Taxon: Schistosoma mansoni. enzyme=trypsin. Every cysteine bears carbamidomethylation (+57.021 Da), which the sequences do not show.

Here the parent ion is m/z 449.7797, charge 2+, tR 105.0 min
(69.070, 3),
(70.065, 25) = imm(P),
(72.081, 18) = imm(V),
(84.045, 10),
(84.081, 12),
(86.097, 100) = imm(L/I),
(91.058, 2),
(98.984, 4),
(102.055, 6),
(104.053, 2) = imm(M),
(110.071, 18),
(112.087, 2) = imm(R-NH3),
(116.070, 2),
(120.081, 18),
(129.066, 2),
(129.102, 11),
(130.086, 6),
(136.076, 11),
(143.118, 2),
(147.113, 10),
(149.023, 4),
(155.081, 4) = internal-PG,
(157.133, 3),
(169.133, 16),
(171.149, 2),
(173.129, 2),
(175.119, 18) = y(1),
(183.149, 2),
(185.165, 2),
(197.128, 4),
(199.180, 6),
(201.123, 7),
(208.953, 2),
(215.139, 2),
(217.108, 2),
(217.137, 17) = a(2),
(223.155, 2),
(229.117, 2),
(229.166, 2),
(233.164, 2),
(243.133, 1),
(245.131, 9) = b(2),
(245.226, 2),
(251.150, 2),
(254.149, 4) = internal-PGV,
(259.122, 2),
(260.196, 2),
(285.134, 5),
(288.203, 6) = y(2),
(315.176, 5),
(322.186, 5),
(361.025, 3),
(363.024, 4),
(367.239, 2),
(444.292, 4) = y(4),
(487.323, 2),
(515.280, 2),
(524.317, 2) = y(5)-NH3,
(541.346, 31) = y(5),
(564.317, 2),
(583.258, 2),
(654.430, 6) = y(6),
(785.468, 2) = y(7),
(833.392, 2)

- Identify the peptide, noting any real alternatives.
  LMLPGVLR (confident, 99%)

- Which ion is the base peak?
  m/z 86.097: imm(L/I), the immonium ion of leucine or isoleucine.

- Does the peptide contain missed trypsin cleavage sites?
  Missed sites: 0.